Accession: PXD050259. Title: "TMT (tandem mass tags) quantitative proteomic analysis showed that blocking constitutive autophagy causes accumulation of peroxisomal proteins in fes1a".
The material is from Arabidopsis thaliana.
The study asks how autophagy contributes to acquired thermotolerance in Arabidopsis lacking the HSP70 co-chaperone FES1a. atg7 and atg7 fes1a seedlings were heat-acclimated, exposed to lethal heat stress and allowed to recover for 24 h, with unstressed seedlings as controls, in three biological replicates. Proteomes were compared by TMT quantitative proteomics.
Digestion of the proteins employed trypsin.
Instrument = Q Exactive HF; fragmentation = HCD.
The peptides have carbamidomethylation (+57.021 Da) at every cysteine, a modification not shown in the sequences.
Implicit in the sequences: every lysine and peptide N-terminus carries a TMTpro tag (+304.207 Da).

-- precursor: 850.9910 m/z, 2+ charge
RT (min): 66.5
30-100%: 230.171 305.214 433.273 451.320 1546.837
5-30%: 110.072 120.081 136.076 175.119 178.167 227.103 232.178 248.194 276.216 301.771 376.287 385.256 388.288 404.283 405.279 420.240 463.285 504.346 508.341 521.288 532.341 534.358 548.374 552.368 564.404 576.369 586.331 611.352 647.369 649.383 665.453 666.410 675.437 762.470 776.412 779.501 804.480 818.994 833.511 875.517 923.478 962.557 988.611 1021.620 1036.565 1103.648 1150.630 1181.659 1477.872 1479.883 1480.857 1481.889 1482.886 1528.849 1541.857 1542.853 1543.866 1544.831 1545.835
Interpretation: GTLVEAIDM[+15.9949]K
Conf.: 0.99
Also possible: none close
Chemical formula: C62[13C]14H131N13[15N]4O23S
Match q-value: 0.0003
Stretches of unproven order: G1-T2, D8-M9
Peak annotations: 451.32 [y1] | 305.21 [whole tag] | 818.99 [precursor-CH4SO 2+] | 576.37 [b3] | 804.48 [b5] | 675.44 [b4] | 534.36 [y2-CH4SO] | 875.52 [b6] | 548.37 [a3] | 649.38 [y3-CH4SO] | 463.29 [b2] | 833.51 [y5-CH4SO] | 762.47 [y4-CH4SO] | 988.61 [b7]